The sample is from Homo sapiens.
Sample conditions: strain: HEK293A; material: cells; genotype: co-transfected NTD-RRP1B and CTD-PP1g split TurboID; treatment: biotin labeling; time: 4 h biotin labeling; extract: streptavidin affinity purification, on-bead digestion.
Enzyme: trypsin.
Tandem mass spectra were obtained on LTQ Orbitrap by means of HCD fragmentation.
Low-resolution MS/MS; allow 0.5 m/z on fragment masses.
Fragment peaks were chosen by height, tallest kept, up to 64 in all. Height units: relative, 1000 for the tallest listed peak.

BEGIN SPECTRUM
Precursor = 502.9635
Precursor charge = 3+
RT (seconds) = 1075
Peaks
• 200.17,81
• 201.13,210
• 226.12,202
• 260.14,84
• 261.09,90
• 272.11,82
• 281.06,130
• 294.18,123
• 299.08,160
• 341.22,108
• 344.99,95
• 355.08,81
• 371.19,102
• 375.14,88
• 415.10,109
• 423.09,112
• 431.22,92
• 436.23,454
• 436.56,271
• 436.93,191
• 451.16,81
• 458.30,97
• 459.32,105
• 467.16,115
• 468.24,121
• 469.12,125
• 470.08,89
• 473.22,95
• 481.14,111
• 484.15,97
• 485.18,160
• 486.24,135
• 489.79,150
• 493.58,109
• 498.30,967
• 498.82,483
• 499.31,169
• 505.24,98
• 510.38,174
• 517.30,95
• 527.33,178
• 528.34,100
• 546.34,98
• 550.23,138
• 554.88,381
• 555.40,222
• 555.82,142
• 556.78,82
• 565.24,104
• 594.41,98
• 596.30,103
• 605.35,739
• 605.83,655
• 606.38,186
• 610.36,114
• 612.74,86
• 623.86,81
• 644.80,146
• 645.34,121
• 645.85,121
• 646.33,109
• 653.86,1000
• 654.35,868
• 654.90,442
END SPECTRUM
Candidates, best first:
#1 VTPTLPKQDRPVR - confident
Modified residues: none; Formula: C66H115N21O19; Calculated monoisotopic mass: 1505.8678 Da; Mass error: +0.6 ppm; Intensity explained: 32%; Source protein: Histone lysine demethylase PHF8 (PHF8, Q9UPP1); Position in protein: 885-897; Order not fixed by the main ion series: V1-T2, P6-D9, P11-R13
Interpreted peaks:
m/z 201.13: b2
m/z 371.19: y3
m/z 436.23: y11^3+
m/z 498.30: y8^2+
m/z 527.33: y4
m/z 554.88: y9^2+
m/z 605.35: y10^2+
m/z 653.86: y11^2+